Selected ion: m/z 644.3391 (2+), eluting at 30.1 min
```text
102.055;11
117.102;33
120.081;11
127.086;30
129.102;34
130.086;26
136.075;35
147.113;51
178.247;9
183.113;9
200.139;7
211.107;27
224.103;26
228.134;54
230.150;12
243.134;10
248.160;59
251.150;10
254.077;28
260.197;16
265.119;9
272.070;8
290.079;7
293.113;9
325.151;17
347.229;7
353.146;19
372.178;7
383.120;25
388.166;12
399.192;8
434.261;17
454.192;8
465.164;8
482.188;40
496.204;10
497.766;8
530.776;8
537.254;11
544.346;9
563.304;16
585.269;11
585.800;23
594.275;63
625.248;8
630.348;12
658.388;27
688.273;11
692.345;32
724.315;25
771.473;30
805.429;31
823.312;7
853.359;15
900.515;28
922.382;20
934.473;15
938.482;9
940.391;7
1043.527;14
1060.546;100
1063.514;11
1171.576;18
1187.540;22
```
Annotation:
y1 +K: 147.113
y2 +L: 260.197
y5 +NGI: 544.346
y6 +N: 658.388
y7 +L: 771.473
y8 +E: 900.515
y9 +C[Carbamidomethyl]: 1060.546
y9^2+: 530.776
b2 +VQ: 228.134
b3 +C[Carbamidomethyl]: 388.166
y1-H2O: 129.102
y1-NH3: 130.086
y9-NH3: 1043.527
y10-NH3: 1171.576
y10-H2O^2+: 585.800
b2-NH3: 211.107
a2: 200.139
imm(E): 102.055
Hits:
1. VQC[Carbamidomethyl]ELNNGILK - 99%
Modified residues: carbamidomethylation on C3
Calculated monoisotopic mass: 1286.6653 Da
Mass error: -1.3 ppm
Matched intensity: 38%
Cleavages seen: 7 of 10
Neutral mass: 1286.664 Da
Residues the ladder does not order: V1-Q2, N7-I9

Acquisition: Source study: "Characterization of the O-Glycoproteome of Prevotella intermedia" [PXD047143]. Derived from Prevotella intermedia ATCC 25611 = DSM 20706. Experimental condition: strain: ATCC 25611. For digestion, trypsin was used. Instrument | Orbitrap Fusion Lumos.